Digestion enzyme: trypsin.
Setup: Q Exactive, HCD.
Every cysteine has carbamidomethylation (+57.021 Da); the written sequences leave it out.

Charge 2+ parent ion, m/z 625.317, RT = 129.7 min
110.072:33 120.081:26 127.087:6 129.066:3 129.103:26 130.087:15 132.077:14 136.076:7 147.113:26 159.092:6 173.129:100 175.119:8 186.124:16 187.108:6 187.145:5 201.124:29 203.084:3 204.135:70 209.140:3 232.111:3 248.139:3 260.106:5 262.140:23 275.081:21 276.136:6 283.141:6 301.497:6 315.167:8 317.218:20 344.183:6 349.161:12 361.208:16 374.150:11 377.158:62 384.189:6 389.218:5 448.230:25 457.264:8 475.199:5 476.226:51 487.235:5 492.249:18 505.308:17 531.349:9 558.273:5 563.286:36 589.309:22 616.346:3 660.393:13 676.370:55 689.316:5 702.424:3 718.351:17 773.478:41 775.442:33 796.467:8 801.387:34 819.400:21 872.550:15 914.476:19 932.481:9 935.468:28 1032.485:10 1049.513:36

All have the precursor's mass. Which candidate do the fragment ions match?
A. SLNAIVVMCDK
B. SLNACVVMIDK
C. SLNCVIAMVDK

C: SLNCVIAMVDK. The counts of b and y ions that match are 6 for A, 6 for B and 12 for C.

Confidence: 99%
Peak annotations: 129.103 y1-H2O, 130.087 y1-NH3, 147.113 y1, 173.129 a2, 201.124 b2, 262.140 y2, 315.167 b3, 344.183 y3-NH3, 361.208 y3, 374.150 int NCV, 475.199 b4, 487.235 int LNCV, 492.249 y4, 563.286 y5, 676.370 y6, 775.442 y7, 935.468 y8, 1032.485 y9-NH3, 1049.513 y9